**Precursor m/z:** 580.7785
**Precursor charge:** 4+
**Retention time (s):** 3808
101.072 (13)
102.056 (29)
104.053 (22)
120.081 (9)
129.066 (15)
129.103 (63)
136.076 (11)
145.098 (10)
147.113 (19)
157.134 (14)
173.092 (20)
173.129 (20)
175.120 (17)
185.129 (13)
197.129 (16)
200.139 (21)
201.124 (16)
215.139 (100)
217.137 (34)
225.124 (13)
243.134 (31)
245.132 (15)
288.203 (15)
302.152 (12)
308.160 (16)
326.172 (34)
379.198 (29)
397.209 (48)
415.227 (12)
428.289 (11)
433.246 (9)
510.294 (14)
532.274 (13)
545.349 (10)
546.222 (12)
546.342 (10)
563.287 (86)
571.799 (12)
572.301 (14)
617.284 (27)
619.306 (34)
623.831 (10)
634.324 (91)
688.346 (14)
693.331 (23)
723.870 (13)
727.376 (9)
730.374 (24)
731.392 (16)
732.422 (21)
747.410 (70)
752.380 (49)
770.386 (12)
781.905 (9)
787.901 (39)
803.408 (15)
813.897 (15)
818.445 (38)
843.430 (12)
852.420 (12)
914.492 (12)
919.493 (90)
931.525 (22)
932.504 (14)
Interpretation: MLADDAEAGAEDEKEVEELKK
Confidence in the match: good
Not ruled out: n/a
Modifications: none | Monoisotopic mass: 2319.0788 Da | Precursor mass error: +2.6 ppm | Explained intensity: 21% | Bonds covered: 9 of 20 | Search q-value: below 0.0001 | Protein match: Zinc finger CCCH domain-containing protein 4 (Zc3h4, Q6ZPZ3) | Observed mass: 2319.085 Da
Matched peaks:
| m/z | ion |
|---|---|
| 147.11 | y1 |
| 623.83 | y10(2+) |
| 688.35 | y11(2+) |
| 723.87 | y12(2+) |
| 752.38 | y13(2+) |
| 787.90 | y14(2+) |
| 852.42 | y15(2+) |
| 245.13 | b2 |
| 546.22 | b5 |
| 129.10 | y1-18 |
| 217.14 | a2 |
| 102.06 | E immonium |
| 104.05 | M immonium |
Probably co-isolated: EITALAPSTMK, 2+, precursor 581.31. Ions: b2 243.13, y3 379.20, y5 563.29, y6 634.32, y7 747.41, y8 818.45, y9 919.49

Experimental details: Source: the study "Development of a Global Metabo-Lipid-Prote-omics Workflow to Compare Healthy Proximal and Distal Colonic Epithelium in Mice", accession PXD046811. Source organism: Mus musculus. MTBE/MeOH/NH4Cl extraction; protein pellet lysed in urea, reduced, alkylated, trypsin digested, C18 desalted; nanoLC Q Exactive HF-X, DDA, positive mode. Conditions of this sample: genotype: wild type; health: healthy. The protease used was trypsin. The instrument in this experiment was Q Exactive HF-X; ions were fragmented by HCD.